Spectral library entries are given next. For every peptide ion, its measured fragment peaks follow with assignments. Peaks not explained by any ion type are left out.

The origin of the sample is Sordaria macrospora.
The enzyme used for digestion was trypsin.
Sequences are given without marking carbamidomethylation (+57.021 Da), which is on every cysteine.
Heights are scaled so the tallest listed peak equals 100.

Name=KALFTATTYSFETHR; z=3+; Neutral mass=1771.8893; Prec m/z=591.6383
# m/z|相対強度 %|帰属
136.076|74.7|Imm-Y
157.134|17.7|AL-28 internal
173.092|4.0|TA internal
175.120|21.9|y1
185.129|10.8|AL internal
207.113|8.7|y3^2+
231.113|6.4|FT-18 internal
249.123|6.0|FT internal
312.178|5.9|y2
413.224|24.6|y3
542.266|27.2|y4
561.340|4.6|b5
632.372|12.3|b6
671.339|6.6|y5-18
689.336|42.4|y5
715.409|11.7|b7-18
733.425|4.2|b7
759.353|7.9|y6-17
776.368|100.0|y6
816.462|11.1|b8-18
817.455|14.3|b8-17
834.476|19.9|b8
939.436|41.7|y7
1040.480|19.8|y8
1067.537|7.3|b10-17
1141.515|3.8|y9
1313.598|3.7|y11
P(correct): 99%

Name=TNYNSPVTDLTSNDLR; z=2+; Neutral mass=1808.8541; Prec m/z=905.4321
# m/z|相対強度 %|帰属
136.075|9.3|Imm-Y
175.119|7.8|y1
202.082|4.3|NS internal
216.098|53.2|b2
250.119|2.4|NY-28 internal
278.113|15.7|NY internal
288.202|31.6|y2
365.145|8.1|YNS internal
379.161|15.4|b3
493.201|2.6|b4
563.209|9.8|b5-17
580.235|9.5|b5
604.301|14.7|y5
705.351|22.2|y6
818.443|26.8|y7
933.460|18.7|y8
1034.508|39.3|y9
1133.565|6.3|y10
1213.611|5.9|y11-17
1230.626|100.0|y11
1300.645|3.4|y12-17
1317.669|12.6|y12
1414.687|2.9|y13-17
1431.693|9.0|y13
P(correct): 99%

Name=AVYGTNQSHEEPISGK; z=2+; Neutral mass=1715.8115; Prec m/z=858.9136
# m/z|相対強度 %|帰属
129.102|19.9|y1-18
130.086|7.7|y1-17
136.076|51.4|Imm-Y
143.118|38.3|a2
147.113|16.6|y1
171.113|25.1|b2
186.124|8.5|y2-18
204.134|35.2|y2
291.166|92.5|y3
483.295|7.8|y5-18
501.303|100.0|y5
612.340|14.3|y6-18
613.293|7.8|y11^2+
630.344|19.4|y6
663.818|14.1|y12^2+
683.325|8.2|y13-18^2+
692.327|28.6|y13^2+
759.391|23.2|y7
773.860|99.7|y14^2+
896.452|26.2|y8
983.480|46.5|y9
1087.478|23.6|b10
1111.538|15.0|y10
1198.502|9.6|b11-18
1216.523|62.3|b11
1225.582|25.0|y11
1313.575|9.0|b12
1326.616|14.4|y12
1383.655|35.9|y13
1426.660|32.5|b13
1513.685|8.1|b14
1528.701|43.0|y14-18
1546.708|24.3|y14
P(correct): 99%

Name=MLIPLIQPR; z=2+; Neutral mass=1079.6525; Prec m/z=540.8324
# m/z|相対強度 %|帰属
86.097|4.0|Imm-L/I
175.119|2.7|y1
183.149|33.0|IP-28 internal
211.144|68.7|IP internal
217.133|27.6|a2
245.128|11.0|b2
255.145|5.6|y2-17
272.171|5.6|y2
330.218|4.6|a3
339.203|5.6|IQP internal
358.212|24.7|b3
362.229|6.8|y6^2+
452.288|2.8|PLIQ internal
455.264|1.9|b4
496.287|1.6|y4-17
513.315|11.0|y4
568.353|2.6|b5
626.393|8.1|y5
706.425|1.7|y6-17
723.451|100.0|y6
P(correct): 90%
Also possible: MLIPLQIPR [5%]

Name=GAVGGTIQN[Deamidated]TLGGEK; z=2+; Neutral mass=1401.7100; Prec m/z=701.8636
# m/z|相対強度 %|帰属
101.070|13.9|a2
129.066|8.4|b2
129.102|16.1|y1-18
130.086|8.3|y1-17
147.113|16.2|y1
216.098|10.3|GGT internal
228.133|18.6|b3
242.149|8.9|IQ internal
390.197|30.7|y4
425.212|20.0|b6-18
503.282|23.2|y5
538.297|12.4|b7-18
604.329|36.5|y6
719.354|100.0|y7
829.408|21.4|y8-18
830.386|63.9|y8-17
847.416|61.7|y8
960.503|55.9|y9
1061.549|25.3|y10
1118.557|36.1|y11
1157.587|18.9|y12-18
1175.586|75.2|y12
P(correct): 99%